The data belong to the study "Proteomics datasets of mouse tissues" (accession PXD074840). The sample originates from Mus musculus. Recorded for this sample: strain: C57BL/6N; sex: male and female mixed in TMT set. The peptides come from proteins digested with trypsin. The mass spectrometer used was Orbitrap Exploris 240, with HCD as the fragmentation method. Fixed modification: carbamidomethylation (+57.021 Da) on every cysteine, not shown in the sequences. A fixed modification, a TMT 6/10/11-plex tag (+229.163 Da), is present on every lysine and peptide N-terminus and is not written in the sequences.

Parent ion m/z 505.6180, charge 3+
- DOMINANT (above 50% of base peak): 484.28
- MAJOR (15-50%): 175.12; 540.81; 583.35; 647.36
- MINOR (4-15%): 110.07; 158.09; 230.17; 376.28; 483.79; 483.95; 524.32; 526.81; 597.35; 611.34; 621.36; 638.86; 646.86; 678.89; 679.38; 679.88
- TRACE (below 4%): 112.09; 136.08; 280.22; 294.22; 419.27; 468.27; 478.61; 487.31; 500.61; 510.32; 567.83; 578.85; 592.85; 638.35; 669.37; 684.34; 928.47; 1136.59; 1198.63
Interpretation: SYKENIM[Oxidation]R
Assignment confidence: 0.99
Intensity explained: 51%
Cleavages seen: 6 of 7
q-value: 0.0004
Ions assigned:
- 484.28: precursor-CH4SO(3+)
- 175.12: y1
- 540.81: b5(2+)
- 230.17: tag ion
- 483.79: b4(2+)
- 597.35: b6(2+)
- 158.09: y1-NH3
- 136.08: Imm-Y
- 112.09: Imm-R-NH3
- 419.27: b3(2+)
- 1198.63: y7